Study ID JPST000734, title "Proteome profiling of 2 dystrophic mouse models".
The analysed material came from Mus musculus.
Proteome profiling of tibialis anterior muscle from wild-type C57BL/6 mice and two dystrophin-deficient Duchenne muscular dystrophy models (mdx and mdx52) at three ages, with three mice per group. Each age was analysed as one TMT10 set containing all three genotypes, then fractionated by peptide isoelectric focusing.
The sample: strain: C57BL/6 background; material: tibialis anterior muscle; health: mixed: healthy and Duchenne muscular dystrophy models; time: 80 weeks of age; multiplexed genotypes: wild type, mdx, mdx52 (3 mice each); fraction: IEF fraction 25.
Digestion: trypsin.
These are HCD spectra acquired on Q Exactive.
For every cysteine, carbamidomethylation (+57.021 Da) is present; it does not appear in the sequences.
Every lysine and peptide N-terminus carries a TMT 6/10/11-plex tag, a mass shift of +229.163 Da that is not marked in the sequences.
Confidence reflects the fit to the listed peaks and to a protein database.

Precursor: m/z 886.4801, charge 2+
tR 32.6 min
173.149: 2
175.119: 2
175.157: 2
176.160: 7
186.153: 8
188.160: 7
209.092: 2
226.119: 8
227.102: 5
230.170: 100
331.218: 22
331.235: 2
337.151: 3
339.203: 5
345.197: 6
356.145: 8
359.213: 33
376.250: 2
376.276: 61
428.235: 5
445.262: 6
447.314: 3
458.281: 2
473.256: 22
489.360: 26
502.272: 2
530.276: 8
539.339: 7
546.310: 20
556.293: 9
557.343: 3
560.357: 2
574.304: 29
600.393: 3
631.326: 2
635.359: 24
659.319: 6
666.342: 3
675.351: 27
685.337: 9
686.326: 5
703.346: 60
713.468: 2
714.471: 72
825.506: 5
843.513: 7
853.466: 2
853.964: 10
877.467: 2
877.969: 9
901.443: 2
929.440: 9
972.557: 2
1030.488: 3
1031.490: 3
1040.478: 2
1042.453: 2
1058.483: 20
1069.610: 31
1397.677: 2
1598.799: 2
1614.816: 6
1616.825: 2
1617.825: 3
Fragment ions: internal EP-H2O = 209.09 | internal PQ = 226.12 | internal EP = 227.10 | whole tag = 230.17 | a1 = 331.22 | internal PQL = 339.20 | internal EPE = 356.15 | b1 = 359.21 | y1 = 376.28 | a2 = 445.26 | b2 = 473.26 | y2 = 489.36 | a3 = 546.31 | b3-H2O = 556.29 | b3 = 574.30 | y3-NH3 = 600.39 | a4 = 675.35 | b4-H2O = 685.34 | b4-NH3 = 686.33 | b4 = 703.35 | y4 = 714.47 | y5-H2O = 825.51 | y5 = 843.51 | precursor-H2O++ = 877.47 | precursor-NH3++ = 877.97 | a6 = 901.44 | b6 = 929.44 | y6 = 972.56 | a7 = 1030.49 | a7 isotope = 1031.49 | b7-H2O = 1040.48 | b7 = 1058.48 | y7 = 1069.61
ID: ENTEPEEPQLK [very high, 99%]
Modifications: only the fixed ones
Elemental formula: C71[13C]8H128N16[15N]2O27
Calculated monoisotopic mass: 1770.9405 Da
Precursor mass error: +2.9 ppm
Share of listed intensity explained: 82%
Cleavages seen: 9 of 10
Stretches of unproven order: P8-Q9